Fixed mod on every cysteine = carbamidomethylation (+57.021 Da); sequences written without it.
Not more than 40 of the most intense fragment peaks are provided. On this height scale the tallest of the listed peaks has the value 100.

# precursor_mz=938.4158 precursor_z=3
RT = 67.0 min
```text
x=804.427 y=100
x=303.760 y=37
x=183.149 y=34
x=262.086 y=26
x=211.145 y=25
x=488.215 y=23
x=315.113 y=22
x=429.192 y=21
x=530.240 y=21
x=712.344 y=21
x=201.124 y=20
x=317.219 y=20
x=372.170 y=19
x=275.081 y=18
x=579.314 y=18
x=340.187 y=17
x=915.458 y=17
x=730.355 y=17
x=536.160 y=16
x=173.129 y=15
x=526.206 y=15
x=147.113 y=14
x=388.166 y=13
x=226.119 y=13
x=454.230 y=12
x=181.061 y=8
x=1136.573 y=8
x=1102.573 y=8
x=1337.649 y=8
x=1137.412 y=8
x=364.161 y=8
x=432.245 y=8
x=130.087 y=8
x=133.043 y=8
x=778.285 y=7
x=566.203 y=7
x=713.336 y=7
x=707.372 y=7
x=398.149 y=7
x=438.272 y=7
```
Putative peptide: NM(ox)NCIEMGGNPLENSGFQPGAFDGLK (90%)
Molecular formula: C118H181N33O41S3
Monoisotopic mass: 2812.2255 Da
Share of listed intensity explained: 51%
Bond coverage: 12 of 25
Protein match: Biglycan (BGN, O46403)
Position in protein: 188-213
Explained peaks: 804.43 [y8] | 262.09 [b2] | 488.22 [internal PGAFD] | 317.22 [y3] | 579.31 [y5] | 340.19 [internal PLE] | 915.46 [y9-NH3] | 536.16 [b4] | 147.11 [y1] | 388.17 [internal NCI] | 226.12 [internal PGA] | 454.23 [internal NPLE] | 1136.57 [y11] | 1337.65 [y13] | 1137.41 [b10] | 432.25 [y4] | 130.09 [y1-NH3] | 133.04 [imm(C(cam))] | 778.29 [b6] | 707.37 [y7]

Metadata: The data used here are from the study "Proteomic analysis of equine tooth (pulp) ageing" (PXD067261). The sample was obtained from Equus caballus. Label-free proteomics of horse cheek tooth dental pulp to characterise protein changes with ageing and dental disease. Teeth came from mature adult, old healthy and diseased (apical infection) horses, with old healthy teeth as age-matched controls for disease. Conditions of this sample: material: dental pulp of cheek tooth; extract: guanidine hydrochloride extract. Digested with trypsin. MS used: Q Exactive HF.